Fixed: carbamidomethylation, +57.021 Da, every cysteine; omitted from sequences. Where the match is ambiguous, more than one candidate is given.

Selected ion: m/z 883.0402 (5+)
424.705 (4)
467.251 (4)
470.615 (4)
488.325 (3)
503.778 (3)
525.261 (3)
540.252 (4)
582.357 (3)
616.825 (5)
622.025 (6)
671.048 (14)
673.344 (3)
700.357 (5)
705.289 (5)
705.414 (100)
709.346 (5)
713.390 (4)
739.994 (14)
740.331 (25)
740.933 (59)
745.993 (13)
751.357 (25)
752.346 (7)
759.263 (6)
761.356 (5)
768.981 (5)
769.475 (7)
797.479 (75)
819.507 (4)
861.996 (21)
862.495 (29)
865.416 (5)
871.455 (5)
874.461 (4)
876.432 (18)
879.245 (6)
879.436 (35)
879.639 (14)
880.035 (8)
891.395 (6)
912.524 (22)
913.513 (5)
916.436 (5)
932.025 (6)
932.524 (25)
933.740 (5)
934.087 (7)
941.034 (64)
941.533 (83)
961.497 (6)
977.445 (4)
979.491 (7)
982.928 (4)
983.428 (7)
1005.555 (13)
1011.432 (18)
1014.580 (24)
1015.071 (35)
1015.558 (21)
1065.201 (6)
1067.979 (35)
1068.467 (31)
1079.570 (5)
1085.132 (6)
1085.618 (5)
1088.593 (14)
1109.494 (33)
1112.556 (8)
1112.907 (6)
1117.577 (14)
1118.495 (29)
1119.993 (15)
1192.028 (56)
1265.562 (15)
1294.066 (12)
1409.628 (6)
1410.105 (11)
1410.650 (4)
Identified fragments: y4 at 488.325; y12 2+ at 705.414; y12 3+ at 470.615; y13 2+ +A at 740.933; y14 2+ +L at 797.479; y15 2+ +E at 861.996; y16 2+ +T at 912.524; y17 2+ +G at 941.034; y18 2+ +F at 1014.580; b6 at 673.344; b9 +CSG at 977.445; b17 2+ at 982.928; b18 2+ +G at 1011.432; b19 2+ +L at 1067.979; b20 2+ +T at 1118.495; b20 3+ at 745.993; b21 2+ +F at 1192.028; b22 2+ +F at 1265.562; b23 2+ +G at 1294.066; y17-H2O 2+ at 932.025; y17-NH3 2+ at 932.524; y18-H2O 2+ at 1005.555; y19-NH3 2+ at 1079.570; b20-H2O 2+ at 1109.494; prec-H2O 5+ at 879.245; prec-NH3 5+ at 879.436; y15 2+ isotope at 862.495; prec-NH3 5+ isotope at 879.639; y17 2+ isotope at 941.533; b17 2+ isotope at 983.428
Top candidate: YRAPQGCSGVDECARQEGLTFFGTELAPVRQQELASLLR picked at isotope +1
Estimated probability: 90%
PTMs: only the fixed ones | Calculated mass: 4409.1645 Da | Share of listed intensity explained: 66% | Bond coverage: 14 of 38 | Species: Homo sapiens | Precursor neutral mass: 4410.165 Da (M+1 peak) | Residues the ladder does not order: Y1-G6, C7-G9, V10-E17, P28-A35, S36-R39

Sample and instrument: The sample is from Homo sapiens. The sample: strain: U2OS; treatment: hydroxyurea; time: 24 h; extract: His10-SUMO-2 conjugate purification (denaturing). Digestion enzyme: trypsin. Ions fragmented via HCD.